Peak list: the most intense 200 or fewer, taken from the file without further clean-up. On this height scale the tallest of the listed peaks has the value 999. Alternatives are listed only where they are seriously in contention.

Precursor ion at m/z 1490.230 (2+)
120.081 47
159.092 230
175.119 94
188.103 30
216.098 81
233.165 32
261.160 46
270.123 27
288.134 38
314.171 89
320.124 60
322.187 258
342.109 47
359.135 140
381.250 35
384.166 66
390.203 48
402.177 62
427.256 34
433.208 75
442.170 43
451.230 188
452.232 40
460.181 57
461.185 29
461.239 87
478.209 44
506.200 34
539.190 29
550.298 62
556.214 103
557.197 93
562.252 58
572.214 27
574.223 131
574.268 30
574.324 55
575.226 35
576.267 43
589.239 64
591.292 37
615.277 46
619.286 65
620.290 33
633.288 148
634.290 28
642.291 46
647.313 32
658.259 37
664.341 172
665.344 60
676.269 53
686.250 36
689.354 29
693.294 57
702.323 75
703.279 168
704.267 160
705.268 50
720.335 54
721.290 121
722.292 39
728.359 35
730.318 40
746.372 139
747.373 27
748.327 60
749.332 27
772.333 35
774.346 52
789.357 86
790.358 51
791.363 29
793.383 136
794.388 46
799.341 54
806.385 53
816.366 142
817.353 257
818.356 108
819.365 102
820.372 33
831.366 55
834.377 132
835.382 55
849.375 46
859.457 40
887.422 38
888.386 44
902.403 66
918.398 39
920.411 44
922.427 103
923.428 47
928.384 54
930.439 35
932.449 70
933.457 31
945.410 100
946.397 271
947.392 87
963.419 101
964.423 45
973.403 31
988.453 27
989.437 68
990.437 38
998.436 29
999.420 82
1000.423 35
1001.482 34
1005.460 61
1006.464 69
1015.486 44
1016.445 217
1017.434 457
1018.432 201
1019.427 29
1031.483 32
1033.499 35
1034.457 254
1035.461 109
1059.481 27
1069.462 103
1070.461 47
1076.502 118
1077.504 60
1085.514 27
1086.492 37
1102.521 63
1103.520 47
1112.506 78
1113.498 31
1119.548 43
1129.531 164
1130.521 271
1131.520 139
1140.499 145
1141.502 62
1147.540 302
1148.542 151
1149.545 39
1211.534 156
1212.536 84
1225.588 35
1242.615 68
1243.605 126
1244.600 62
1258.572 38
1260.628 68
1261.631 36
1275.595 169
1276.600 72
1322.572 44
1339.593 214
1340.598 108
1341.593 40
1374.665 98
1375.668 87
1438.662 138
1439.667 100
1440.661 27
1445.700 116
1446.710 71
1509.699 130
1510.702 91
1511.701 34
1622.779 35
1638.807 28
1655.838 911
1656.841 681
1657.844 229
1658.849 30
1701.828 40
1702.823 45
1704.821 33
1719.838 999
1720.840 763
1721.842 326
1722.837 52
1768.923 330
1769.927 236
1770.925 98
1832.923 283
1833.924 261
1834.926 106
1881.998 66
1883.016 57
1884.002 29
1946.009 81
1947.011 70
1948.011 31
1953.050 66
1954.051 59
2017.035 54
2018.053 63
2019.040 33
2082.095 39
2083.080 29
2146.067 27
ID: NTWGDFLEAILPLAVQAAM[Oxidation]EENVEFR [confident, 99%]
Modified residues: oxidation on M19
Theoretical neutral mass: 2978.4484 Da
Matched intensity: 83%
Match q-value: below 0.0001
Protein: Ribosomal oxygenase 1 (RIOX1, Q9H6W3)
Protein positions: 426-451
Taxon: Homo sapiens
Order taken from the database: N1-T2, G4-D5
Fragment annotation: 175.119 is y1; 322.187 is y2; 451.230 is y3; 550.298 is y4; 664.341 is y5; 793.383 is y6; 922.427 is y7; 1069.462 is y8; 1140.499 is y9; 1211.534 is y10; 1339.593 is y11; 1438.662 is y12; 1509.699 is y13; 1622.779 is y14; 1719.838 is y15; 1832.923 is y16; 1946.009 is y17; 2017.035 is y18; 2146.067 is y19; 216.098 is b2; 402.177 is b3; 574.223 is b5; 721.290 is b6; 834.377 is b7; 963.419 is b8; 1034.457 is b9; 1147.540 is b10; 1260.628 is b11; 1768.923 is b16; 647.313 is y5-NH3; 1005.460 is y8-CH4SO; 1076.502 is y9-CH4SO; 1275.595 is y11-CH4SO; 1322.572 is y11-NH3; 1374.665 is y12-CH4SO; 1445.700 is y13-CH4SO; 1655.838 is y15-CH4SO; 1701.828 is y15-H2O; 1881.998 is y17-CH4SO; 1953.050 is y18-CH4SO; 2082.095 is y19-CH4SO; 384.166 is b3-H2O; 442.170 is b4-NH3; 556.214 is b5-H2O; 557.197 is b5-NH3; 703.279 is b6-H2O; 704.267 is b6-NH3; 816.366 is b7-H2O; 817.353 is b7-NH3; 945.410 is b8-H2O; 946.397 is b8-NH3; 1016.445 is b9-H2O; 1017.434 is b9-NH3; 1129.531 is b10-H2O; 1130.521 is b10-NH3; 1242.615 is b11-H2O; 1243.605 is b11-NH3; 188.103 is a2; 693.294 is a6; 806.385 is a7; 1006.464 is a9; 1119.548 is a10; 233.165 is int. FL-CO; 261.160 is int. FL; 270.123 is int. TW-H2O; 288.134 is int. TW; 314.171 is int. LEA; 320.124 is int. GDF; 359.135 is int. WGD; 381.250 is int. PLAV; 390.203 is int. FLE; 427.256 is int. LEAI; 433.208 is int. GDFL; 460.181 is int. TWGD; 461.239 is int. FLEA; 506.200 is int. WGDF; 120.081 is imm(F); 159.092 is imm(W); 452.232 is y3 iso1; 461.185 is int. TWGD iso1; 575.226 is b5 iso1; 665.344 is y5 iso1; 705.268 is b6-NH3 iso1; 722.292 is b6 iso1; 794.388 is y6 iso1; 818.356 is b7-NH3 iso1; 819.365 is b7-NH3 iso2; 820.372 is b7-NH3 iso3; 835.382 is b7 iso1; 923.428 is y7 iso1; 947.392 is b8-NH3 iso1; 964.423 is b8 iso1; 1018.432 is b9-NH3 iso1; 1019.427 is b9-NH3 iso2; 1035.461 is b9 iso1; 1070.461 is y8 iso1; 1077.504 is y9-CH4SO iso1; 1131.520 is b10-NH3 iso1; 1141.502 is y9 iso1; 1148.542 is b10 iso1; 1149.545 is b10 iso2; 1212.536 is y10 iso1; 1244.600 is b11-NH3 iso1; 1261.631 is b11 iso1; 1276.600 is y11-CH4SO iso1; 1340.598 is y11 iso1; 1341.593 is y11 iso2; 1375.668 is y12-CH4SO iso1; 1439.667 is y12 iso1; 1440.661 is y12 iso2; 1446.710 is y13-CH4SO iso1; 1510.702 is y13 iso1; 1511.701 is y13 iso2; 1656.841 is y15-CH4SO iso1; 1657.844 is y15-CH4SO iso2; 1658.849 is y15-CH4SO iso3; 1702.823 is y15-H2O iso1; 1720.840 is y15 iso1; 1721.842 is y15 iso2; 1722.837 is y15 iso3; 1769.927 is b16 iso1; 1770.925 is b16 iso2; 1833.924 is y16 iso1; 1834.926 is y16 iso2; 1883.016 is y17-CH4SO iso1; 1947.011 is y17 iso1; 1948.011 is y17 iso2; 1954.051 is y18-CH4SO iso1; 2018.053 is y18 iso1; 2019.040 is y18 iso2

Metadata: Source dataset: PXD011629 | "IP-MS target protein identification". Sample conditions: material: SDS-PAGE gel band of immunoprecipitate; treatment: immunoprecipitation with monoclonal antibody; extract: antibody pull-down, in-gel digest. Enzyme: trypsin. Spectra were acquired by HCD fragmentation.